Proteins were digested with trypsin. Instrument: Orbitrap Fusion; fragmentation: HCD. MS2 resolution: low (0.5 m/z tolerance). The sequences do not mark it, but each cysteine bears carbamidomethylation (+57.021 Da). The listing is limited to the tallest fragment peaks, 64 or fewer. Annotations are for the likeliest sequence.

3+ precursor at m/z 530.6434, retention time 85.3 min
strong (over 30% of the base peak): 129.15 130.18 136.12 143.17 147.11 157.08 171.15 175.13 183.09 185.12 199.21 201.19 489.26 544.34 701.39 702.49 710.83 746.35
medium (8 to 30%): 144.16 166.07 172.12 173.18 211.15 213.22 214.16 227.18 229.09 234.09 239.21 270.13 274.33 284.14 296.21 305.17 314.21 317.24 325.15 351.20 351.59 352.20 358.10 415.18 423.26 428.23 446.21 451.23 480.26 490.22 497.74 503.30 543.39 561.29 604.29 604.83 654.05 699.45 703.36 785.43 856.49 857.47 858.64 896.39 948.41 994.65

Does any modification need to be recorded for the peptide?
None.

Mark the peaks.
ion	m/z
y1-H2O+	129.15
a2+	143.17
y1+	147.11
b2+	171.15
b3+	284.14
y3+	317.24
y4-H2O+	428.23
y4+	446.21
y9++ or y14+++	497.74
y5+	543.39
y11++	604.29
y12++	654.05
y13++	710.83
y14++	746.35
y7+	785.43
y8+	856.49

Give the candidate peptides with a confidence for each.
1) VAIVTLHALEPEGLK, near certain, 99%

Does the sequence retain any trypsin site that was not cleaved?
Missed sites: 0.

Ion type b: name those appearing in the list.
b2 and b3.